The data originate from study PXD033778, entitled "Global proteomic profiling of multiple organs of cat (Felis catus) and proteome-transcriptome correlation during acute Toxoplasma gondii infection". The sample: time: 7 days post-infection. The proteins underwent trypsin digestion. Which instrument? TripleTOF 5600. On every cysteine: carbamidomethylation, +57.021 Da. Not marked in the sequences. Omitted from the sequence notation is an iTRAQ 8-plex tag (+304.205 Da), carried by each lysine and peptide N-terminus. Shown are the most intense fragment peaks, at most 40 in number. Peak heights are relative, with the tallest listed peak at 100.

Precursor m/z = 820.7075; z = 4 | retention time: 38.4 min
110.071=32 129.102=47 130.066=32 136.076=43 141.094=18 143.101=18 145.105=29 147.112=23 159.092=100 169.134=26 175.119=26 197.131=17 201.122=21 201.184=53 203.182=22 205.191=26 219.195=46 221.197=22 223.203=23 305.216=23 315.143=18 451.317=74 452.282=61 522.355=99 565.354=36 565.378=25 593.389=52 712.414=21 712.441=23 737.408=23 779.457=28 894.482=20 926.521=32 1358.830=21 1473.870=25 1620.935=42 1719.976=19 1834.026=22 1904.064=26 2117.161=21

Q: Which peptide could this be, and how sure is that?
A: FLFVDKNFVNSPVAQADWAAK
P(correct): 0.99

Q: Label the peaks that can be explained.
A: 451.317 -> y1, 522.355 -> y2, 593.389 -> y3, 779.457 -> y4, 894.482 -> y5, 452.282 -> b1, 565.354 -> b2, 712.441 -> b3, 926.521 -> b5, 1358.830 -> b6, 159.092 -> immonium W

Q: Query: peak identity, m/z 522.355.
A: The signal at m/z 522.355 corresponds to y2, namely the last 2 residues (AK), charge 1+.